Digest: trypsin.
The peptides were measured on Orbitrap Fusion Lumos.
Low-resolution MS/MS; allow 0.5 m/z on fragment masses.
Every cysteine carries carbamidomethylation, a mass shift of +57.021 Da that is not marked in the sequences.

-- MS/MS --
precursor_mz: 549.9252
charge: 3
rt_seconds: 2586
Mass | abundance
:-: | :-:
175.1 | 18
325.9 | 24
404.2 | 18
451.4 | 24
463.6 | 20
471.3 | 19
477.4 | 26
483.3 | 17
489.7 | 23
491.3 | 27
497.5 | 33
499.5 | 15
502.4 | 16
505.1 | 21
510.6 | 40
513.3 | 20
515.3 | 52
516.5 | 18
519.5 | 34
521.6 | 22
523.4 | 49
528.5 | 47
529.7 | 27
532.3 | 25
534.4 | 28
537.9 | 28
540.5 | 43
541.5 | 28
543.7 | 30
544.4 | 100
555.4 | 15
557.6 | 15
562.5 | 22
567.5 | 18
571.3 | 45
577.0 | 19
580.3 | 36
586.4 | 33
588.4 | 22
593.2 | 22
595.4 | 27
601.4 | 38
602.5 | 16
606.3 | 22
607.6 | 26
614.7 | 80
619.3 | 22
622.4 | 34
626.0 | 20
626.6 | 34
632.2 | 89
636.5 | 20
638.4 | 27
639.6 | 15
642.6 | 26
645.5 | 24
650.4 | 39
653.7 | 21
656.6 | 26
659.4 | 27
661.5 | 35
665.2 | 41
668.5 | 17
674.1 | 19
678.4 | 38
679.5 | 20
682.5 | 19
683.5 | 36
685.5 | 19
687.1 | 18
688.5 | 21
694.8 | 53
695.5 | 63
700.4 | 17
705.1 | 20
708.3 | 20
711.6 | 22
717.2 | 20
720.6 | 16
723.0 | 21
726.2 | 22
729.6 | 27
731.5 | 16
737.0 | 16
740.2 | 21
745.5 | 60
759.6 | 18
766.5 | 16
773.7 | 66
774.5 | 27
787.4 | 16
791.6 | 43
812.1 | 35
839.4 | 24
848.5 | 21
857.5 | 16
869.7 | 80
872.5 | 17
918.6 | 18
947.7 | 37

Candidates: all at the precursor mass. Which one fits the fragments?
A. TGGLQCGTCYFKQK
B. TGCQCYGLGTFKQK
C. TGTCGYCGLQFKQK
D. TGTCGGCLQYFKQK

C fits best. Compare the matched b and y ions: 6 for A, 9 for B, 12 for C and 9 for D.

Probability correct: 99%
Labelled peaks: 497.5: y(12)+++, 505.1: y(8)++, 586.4: y(9)++, 614.7: y(10)++, 678.4: y(5)+, 679.5: y(5)+ isotope, 694.8: y(11)++, 745.5: y(12)++, 791.6: y(6)+, 848.5: y(7)+